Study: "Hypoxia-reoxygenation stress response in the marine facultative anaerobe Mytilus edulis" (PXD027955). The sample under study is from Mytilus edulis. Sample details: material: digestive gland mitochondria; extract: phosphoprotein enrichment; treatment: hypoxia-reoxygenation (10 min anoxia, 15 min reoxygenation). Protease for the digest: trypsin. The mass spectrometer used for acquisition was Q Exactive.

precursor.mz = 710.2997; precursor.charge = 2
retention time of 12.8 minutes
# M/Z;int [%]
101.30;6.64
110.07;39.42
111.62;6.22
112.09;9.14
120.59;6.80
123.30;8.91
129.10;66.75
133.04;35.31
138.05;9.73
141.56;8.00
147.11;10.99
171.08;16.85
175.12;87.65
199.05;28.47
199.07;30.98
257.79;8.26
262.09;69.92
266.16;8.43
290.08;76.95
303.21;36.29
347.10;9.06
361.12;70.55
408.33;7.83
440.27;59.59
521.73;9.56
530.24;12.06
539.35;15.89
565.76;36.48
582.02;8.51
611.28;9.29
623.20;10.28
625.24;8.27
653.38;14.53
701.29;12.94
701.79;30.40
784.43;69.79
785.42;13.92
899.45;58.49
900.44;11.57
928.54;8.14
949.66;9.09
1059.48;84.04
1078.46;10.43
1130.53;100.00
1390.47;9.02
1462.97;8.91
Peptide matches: {"C(+57.02)EAC(+57.02)DMNVHKR": "almost certain, 99%"}
PTMs: carbamidomethylation on C1 and carbamidomethylation on C4
Molecular formula: C54H90N20O19S3
Precursor mass error: -0.3 ppm
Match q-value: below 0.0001
Source protein: protein kinase C (MEDL_52738, A0A8S3U3G8)
Organism: Mytilus edulis
Precursor neutral mass: 1418.585 Da
Residues the ladder does not order: C1-E2
Matched peaks: y9 1130.53, y1 175.12, y8 1059.48, b2 290.08, b3 361.12, a2 262.09, y6 784.43, y3 440.27, y7 899.45, Imm-H 110.07, y9(2+) 565.76, y2 303.21, a1 133.04, parent-17(2+) 701.79, y4 539.35, y5 653.38, parent-18(2+) 701.29, y8(2+) 530.24, y8-17(2+) 521.73, Imm-R-17 112.09, internal AC(+57.02)D 347.10, internal HK 266.16